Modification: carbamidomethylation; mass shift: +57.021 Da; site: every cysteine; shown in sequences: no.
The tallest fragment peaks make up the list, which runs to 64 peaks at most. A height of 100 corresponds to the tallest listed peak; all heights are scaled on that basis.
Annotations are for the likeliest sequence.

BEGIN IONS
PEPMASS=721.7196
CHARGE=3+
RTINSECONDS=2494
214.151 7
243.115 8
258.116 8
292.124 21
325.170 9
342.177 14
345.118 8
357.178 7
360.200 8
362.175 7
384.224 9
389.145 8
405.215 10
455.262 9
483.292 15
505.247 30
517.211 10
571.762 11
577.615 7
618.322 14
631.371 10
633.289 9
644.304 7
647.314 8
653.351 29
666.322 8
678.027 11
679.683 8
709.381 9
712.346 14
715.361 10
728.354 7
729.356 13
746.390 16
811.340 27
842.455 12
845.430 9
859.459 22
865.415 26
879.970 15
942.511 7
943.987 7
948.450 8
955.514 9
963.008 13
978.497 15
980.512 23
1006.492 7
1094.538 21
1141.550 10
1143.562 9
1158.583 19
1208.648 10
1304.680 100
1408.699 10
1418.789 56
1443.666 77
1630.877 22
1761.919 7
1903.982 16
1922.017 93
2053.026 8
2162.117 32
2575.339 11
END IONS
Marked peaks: 631.371 (y5+) | 980.512 (y8+) | 1094.538 (y9+) | 1304.680 (y11+) | 709.381 (y12++) | 1630.877 (y14+) | 879.970 (y15++) | 1922.017 (y16+) | 405.215 (b3+) | 647.314 (b5+) | 746.390 (b6+) | 859.459 (b7+) | 1903.982 (y16-H2O+) | 729.356 (b6-NH3+) | 842.455 (b7-NH3+) | 214.151 (a2+) | 342.177 (internal QNV) | 455.262 (internal QNVL)
Peptide: IQYQNVLPINSDFNKLEK (0.99)
Chemical formula: C98H155N25O30
Calculated mass: 2162.1372 Da
Error: -0.1 ppm
Backbone bonds with an ion: 9 of 17
Source protein: TonB-dependent receptor, plug (Fjoh_3092, A5FFB9)
Position in protein: 510-527
Observed mass: 2162.137 Da

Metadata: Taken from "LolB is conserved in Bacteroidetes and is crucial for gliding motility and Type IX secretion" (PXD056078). The biological source of the sample is Flavobacterium johnsoniae. The digesting enzyme was trypsin. MS/MS acquired on timsTOF Pro.